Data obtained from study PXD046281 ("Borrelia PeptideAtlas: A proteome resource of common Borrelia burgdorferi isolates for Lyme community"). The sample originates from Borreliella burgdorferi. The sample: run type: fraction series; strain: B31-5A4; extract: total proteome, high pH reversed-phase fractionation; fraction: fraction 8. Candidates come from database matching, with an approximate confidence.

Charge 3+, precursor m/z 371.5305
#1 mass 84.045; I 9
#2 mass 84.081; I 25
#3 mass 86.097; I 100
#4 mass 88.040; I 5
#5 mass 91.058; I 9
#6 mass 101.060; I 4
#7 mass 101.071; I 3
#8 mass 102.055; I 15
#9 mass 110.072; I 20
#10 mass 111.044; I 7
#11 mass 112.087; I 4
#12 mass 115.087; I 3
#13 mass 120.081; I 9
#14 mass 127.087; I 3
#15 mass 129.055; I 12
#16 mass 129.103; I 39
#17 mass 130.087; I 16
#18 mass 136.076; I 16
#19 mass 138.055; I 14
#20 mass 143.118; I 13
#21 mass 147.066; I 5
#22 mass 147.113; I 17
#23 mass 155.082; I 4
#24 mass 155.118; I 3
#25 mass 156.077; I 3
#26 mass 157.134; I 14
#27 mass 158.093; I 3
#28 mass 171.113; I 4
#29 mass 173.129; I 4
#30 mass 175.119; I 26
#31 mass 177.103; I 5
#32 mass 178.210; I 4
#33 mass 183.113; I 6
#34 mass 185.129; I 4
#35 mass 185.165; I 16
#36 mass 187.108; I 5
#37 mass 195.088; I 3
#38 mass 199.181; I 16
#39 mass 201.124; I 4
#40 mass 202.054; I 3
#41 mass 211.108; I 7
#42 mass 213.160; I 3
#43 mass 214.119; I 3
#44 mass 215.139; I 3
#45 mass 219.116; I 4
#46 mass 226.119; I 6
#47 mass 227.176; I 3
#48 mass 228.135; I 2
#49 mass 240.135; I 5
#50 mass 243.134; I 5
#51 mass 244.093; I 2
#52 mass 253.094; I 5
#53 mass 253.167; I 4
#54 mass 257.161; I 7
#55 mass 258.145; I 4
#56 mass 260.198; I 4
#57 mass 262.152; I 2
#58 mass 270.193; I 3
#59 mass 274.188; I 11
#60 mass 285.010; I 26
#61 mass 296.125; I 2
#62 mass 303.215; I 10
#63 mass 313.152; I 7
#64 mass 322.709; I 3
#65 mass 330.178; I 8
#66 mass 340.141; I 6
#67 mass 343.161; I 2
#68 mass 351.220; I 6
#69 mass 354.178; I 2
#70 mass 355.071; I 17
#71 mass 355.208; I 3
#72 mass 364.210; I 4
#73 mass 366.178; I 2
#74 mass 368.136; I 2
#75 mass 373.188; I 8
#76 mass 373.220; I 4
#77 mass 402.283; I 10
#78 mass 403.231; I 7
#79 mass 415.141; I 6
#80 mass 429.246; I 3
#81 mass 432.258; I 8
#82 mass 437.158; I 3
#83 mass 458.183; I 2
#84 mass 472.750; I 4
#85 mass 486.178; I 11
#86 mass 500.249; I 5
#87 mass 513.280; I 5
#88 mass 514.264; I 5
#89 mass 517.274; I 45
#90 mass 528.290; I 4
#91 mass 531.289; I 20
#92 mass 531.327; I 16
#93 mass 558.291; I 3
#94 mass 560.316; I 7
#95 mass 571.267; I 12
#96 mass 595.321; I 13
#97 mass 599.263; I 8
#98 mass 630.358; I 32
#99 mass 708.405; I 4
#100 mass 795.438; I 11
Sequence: AM(+15.99)VSLYEKR (confident, 99%)
Modifications: oxidation on M2 | Molecular formula: C48H81N13O15S | Theoretical neutral mass: 1111.5696 Da | Precursor error: +0.1 ppm | Explained intensity: 27% | Cleavages seen: 6 of 8 | Neutral mass: 1111.570 Da | Residues whose order the peaks leave open: A1-V3
Interpreted peaks: 84.045 = immonium E-18 | 84.081 = immonium K-17 | 86.097 = immonium L/I | 102.055 = immonium E | 112.087 = immonium R-17 | 136.076 = immonium Y | 155.082 = b2-64 | 158.093 = y1-17 | 175.119 = y1 | 303.215 = y2 | 432.258 = y3 | 595.321 = y4 | 708.405 = y5 | 795.438 = y6